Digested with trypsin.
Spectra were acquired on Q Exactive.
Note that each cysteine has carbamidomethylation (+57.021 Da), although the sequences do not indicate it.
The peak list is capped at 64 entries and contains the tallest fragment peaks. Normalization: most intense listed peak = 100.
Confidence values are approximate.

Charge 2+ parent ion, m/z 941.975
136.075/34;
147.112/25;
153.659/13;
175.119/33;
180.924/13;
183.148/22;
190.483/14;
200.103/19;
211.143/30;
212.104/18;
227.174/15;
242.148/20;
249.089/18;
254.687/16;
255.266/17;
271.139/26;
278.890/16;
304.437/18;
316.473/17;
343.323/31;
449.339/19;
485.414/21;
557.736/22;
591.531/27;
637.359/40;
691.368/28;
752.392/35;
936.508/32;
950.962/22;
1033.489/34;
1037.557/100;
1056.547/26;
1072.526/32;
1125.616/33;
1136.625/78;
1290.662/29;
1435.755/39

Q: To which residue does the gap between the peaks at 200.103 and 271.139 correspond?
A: The spacing comes out at 71.036. That corresponds to alanine (A), residue mass 71.037.

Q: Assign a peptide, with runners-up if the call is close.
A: QAALDTM(ox)VTALDSYVIR (prob. 90%)

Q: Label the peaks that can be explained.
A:
175.12	y1
637.36	y5
752.39	y6
936.51	y8
1037.56	y9
1136.63	y10
200.10	b2
271.14	b3
136.08	immonium Y

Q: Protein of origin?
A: propionyl-CoA carboxylase (MEDL_16822, A0A8S3R5Q7), residues 393 to 409.

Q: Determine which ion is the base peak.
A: The m/z 1037.557 peak is y9, meaning the last 9 residues (TALDSYVIR), charge 1+.